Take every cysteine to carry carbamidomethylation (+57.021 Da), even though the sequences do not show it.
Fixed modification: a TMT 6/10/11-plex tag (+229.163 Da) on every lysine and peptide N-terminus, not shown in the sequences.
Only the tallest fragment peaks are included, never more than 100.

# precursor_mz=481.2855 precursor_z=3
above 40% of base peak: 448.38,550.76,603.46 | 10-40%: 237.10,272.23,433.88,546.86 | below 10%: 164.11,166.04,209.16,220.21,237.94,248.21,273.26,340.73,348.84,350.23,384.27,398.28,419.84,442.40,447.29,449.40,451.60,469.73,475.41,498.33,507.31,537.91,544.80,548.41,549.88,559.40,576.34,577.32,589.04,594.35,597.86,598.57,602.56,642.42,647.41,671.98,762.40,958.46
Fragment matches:
448.38 → b6 2+
Suggested sequence: TEVAEHAVK 0.65
Measured neutral mass: 1440.835 Da

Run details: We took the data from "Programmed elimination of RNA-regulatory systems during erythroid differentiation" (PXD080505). Organisms in this study: Homo sapiens and Mus musculus. Recorded for this sample: material: sorted blood reticulocytes; method: TMT multiplexed, SPS-MS3 with FAIMS; fraction: BPRP fraction 04. The sample was digested using trypsin. The fragments were produced by CID. Expect fragment mass errors of up to 0.5 m/z.